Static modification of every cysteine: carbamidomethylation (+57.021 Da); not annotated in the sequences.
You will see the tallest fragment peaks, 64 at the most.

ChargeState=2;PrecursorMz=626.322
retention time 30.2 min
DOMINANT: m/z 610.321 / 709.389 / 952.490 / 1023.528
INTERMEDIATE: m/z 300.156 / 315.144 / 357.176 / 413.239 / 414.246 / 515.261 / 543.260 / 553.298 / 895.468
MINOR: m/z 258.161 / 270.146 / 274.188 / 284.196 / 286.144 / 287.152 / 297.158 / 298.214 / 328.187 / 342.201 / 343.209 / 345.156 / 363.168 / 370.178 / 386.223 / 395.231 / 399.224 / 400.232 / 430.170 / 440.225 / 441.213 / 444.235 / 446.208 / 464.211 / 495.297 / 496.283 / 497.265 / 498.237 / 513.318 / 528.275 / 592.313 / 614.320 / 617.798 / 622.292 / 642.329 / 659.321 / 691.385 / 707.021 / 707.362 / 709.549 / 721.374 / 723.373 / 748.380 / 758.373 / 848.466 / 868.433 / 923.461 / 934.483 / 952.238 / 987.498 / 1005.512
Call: DLAGWVGGTFTK, secure
Mods: none; Intensity explained: 71%; Bond coverage: 8 of 11; Source protein: non-specific serine/threonine protein kinase (MXAN_1234, Q1DCY0); Location: 353-364; Organism: Myxococcus xanthus; Order not shown by the fragments: D1-L2, F10-K12
Assignments:
m/z 610.321: y6
m/z 709.389: y7
m/z 952.490: y9
m/z 1023.528: y10
m/z 895.468: y8
m/z 300.156: b3
m/z 515.261: a5
m/z 357.176: b4
m/z 315.144: int. AGW
m/z 553.298: y5
m/z 543.260: b5
m/z 395.231: y3
m/z 642.329: b6
m/z 496.283: y4
m/z 934.483: y9-H2O
m/z 691.385: y7-H2O
m/z 592.313: y6-H2O
m/z 363.168: int. GGTF
m/z 1005.512: y10-H2O

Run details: Sample species: Myxococcus xanthus DK 1622. The sample: strain: DK1622 background; material: cells. The protein sample was treated with trypsin for digestion. Which instrument and fragmentation? Orbitrap Exploris 480 and HCD.